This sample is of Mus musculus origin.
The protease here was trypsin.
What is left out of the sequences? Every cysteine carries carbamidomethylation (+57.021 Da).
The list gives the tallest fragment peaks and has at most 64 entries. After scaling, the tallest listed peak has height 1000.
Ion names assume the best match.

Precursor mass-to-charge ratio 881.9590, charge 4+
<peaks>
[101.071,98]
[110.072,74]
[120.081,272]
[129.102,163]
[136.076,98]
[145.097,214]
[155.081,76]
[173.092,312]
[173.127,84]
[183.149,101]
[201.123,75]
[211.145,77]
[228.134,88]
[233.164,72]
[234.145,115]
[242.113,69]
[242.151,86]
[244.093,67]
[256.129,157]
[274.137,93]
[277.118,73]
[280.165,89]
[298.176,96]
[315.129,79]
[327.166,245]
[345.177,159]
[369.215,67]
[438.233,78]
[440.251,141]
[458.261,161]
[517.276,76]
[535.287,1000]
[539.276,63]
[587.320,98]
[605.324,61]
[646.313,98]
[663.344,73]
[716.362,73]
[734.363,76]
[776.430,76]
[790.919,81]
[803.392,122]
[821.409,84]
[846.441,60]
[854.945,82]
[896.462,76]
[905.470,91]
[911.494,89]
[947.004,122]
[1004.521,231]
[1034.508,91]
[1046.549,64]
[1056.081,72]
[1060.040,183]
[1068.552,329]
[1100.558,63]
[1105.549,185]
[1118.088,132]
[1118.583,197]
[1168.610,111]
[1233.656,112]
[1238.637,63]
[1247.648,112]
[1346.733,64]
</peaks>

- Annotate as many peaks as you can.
  m/z 234.15: y2 +SK
m/z 438.23: y4 +GF
m/z 535.29: y5 +P
m/z 663.34: y6 +Q
m/z 776.43: y7 +L
m/z 905.47: y8 +E
m/z 1034.51: y9 +E
m/z 1105.55: y10 +A
m/z 1233.66: y11 +K
m/z 1346.73: y12 +L
m/z 790.92: y14^2 +SF
m/z 854.95: y15^2 +Q
m/z 911.49: y16^2 +L
m/z 947.00: y17^2 +A
m/z 1004.52: y18^2 +D
m/z 1068.55: y19^2 +Q
m/z 1118.09: y20^2 +V
m/z 1168.61: y21^2 +T
m/z 1247.65: y23^2 +SA
m/z 173.09: b2 +TA
m/z 274.14: b3 +T
m/z 345.18: b4 +A
m/z 458.26: b5 +L
m/z 605.32: b6 +F
m/z 734.36: b7 +E
m/z 821.41: b8 +S
m/z 1118.58: b11 +PLS
m/z 129.10: y1-18
m/z 517.28: y5-18
m/z 646.31: y6-17
m/z 846.44: y15-17^2
m/z 1060.04: y19-17^2
m/z 1238.64: y23-18^2
m/z 155.08: b2-18
m/z 256.13: b3-18
m/z 327.17: b4-18
m/z 440.25: b5-18
m/z 587.32: b6-18
m/z 716.36: b7-18
m/z 803.39: b8-18
m/z 1100.56: b11-18
m/z 145.10: a2
m/z 173.13: LS-28 internal
m/z 183.15: PL-28 internal
m/z 201.12: LS internal
m/z 211.15: PL internal
m/z 228.13: VQ internal
m/z 242.15: LQ internal
m/z 244.09: QD internal
m/z 277.12: FE internal
m/z 280.17: SPL-18 internal
m/z 298.18: SPL internal
m/z 315.13: QDA internal
m/z 369.22: PLSA internal
m/z 101.07: imm(Q)
m/z 120.08: imm(F)

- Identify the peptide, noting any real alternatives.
  - TATALFESPLSATVQDALQSFLKAEELQPGFSK, very high

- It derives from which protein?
  Regulator of microtubule dynamics protein 3 (Rmdn3, Q3UJU9), residues 387 to 419.

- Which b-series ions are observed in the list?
  b2, b3, b4, b5, b6, b7, b8 and b11.

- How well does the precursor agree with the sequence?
  The m/z calculates to 881.9594, so the error is -0.5 ppm.